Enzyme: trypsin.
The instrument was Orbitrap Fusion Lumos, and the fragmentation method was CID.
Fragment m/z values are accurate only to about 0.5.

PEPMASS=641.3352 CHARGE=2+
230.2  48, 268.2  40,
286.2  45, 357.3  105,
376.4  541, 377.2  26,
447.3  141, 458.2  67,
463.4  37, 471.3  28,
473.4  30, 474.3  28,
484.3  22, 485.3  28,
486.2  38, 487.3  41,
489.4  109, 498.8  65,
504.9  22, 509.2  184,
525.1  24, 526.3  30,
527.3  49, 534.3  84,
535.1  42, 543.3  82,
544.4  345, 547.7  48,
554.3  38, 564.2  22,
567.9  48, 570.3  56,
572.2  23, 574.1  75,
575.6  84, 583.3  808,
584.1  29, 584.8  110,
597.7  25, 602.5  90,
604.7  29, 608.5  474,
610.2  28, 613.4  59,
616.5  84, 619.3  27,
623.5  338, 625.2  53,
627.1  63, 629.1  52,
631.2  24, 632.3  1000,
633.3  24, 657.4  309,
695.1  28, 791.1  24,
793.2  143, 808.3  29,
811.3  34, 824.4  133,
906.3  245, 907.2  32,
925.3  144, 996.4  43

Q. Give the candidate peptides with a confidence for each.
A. [Acetyl]-ATAATS[Phospho]PALK[TMT6plex]
Probability correct: 99%
Other possibilities: none

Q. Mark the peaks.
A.
y1 +K[TMT6plex]	376.4
y2 +L	489.4
y4 +PA	657.4
y5 +S[Phospho]	824.4
y6 +T	925.3
y7 +A	996.4
y8^2+ +A	534.3
y9^2+ +T	584.8
b3 +[Acetyl]-ATA	286.2
b4 +A	357.3
b5 +T	458.2
b6 +S[Phospho]	625.2
b8 +PA	793.2
b9 +L	906.3
y2-18	471.3
y3-17	543.3
b3-18	268.2
b6-98	527.3
b9-98	808.3
precursor-18^2+	632.3
y1 13C	377.2
b9 13C	907.2

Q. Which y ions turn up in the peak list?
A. y1, y2, y4, y5, y6, y7, y8 and y9.

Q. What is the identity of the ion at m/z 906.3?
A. It is b9 at m/z 906.3: the first 9 residues (ATAATSPAL), charge 1+.

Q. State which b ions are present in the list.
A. b3, b4, b5, b6, b8 and b9.

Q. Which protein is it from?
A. Conserved oligomeric Golgi complex subunit 1 (COG1, Q8WTW3), residues 2 to 11.